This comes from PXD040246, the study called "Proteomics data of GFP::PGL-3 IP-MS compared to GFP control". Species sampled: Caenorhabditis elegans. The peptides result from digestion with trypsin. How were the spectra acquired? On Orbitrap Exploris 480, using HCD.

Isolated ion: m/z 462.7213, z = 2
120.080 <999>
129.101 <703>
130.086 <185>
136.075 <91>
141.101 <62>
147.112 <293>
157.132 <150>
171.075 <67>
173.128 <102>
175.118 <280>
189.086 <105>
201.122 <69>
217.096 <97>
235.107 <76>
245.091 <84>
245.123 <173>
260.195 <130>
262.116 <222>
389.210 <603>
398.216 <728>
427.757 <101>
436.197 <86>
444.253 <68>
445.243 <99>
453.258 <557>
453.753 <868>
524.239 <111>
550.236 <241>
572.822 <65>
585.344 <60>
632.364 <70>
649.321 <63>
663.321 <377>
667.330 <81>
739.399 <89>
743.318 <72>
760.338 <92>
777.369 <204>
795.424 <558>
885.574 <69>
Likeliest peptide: FNLNTC[+57.0215]R
Confidence: 98%
Chemical formula: C38H61N13O12S | Calculated mass: 923.4283 Da | Mass error: -0.3 ppm | Backbone bonds with an ion: 5 of 6 | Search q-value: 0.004 | Protein's organism: Caenorhabditis elegans | Precursor neutral mass: 923.428 Da | Order not fixed by the main ion series: T5-C6
Interpreted peaks:
Imm-F	120.080
y1	175.118
b2-NH3	245.091
b2	262.116
y3	436.197
y4	550.236
y5	663.321
y6-NH3	760.338
y6	777.369